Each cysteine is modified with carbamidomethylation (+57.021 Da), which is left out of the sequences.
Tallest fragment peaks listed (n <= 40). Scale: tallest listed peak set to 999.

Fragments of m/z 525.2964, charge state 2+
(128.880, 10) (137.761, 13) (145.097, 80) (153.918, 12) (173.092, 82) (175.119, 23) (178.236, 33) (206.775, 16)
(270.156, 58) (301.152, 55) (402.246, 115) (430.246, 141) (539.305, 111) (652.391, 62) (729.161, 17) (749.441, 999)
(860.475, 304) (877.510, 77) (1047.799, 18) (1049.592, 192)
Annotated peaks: 145.097 -> a2 | 173.092 -> b2 | 175.119 -> y1 | 270.156 -> y5++ | 301.152 -> b3 | 402.246 -> y4 | 539.305 -> y5 | 652.391 -> y6 | 749.441 -> y7 | 860.475 -> y8-NH3 | 1049.592 -> parent
Peptide candidates:
  TAQPLHGAVR | confident
Mods: none | Formula: C45H76N16O13 | Mass error: +0.4 ppm | Cleavages seen: 6 of 9 | Protein match: Rabankyrin-5 isoform X1 (LOC113502827, A0A7E5WJ48) | Location: 221-230 | Protein's organism: Trichoplusia ni | Stretches of unproven order: T1-A2, G7-V9

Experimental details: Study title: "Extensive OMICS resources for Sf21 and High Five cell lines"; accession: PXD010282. Species listed for the study: Spodoptera frugiperda and Trichoplusia ni. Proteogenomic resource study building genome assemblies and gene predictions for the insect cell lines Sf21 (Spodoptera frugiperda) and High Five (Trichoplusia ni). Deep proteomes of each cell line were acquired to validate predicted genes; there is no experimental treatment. Sample conditions: strain: High Five; material: cells; extract: tryptic peptides, high pH reversed-phase prefractionated; method: MaxQuant Andromeda peak list, HCD FTMS. Protease for the digest: trypsin. Charge deconvolution was applied to those fragments whose charge was readable.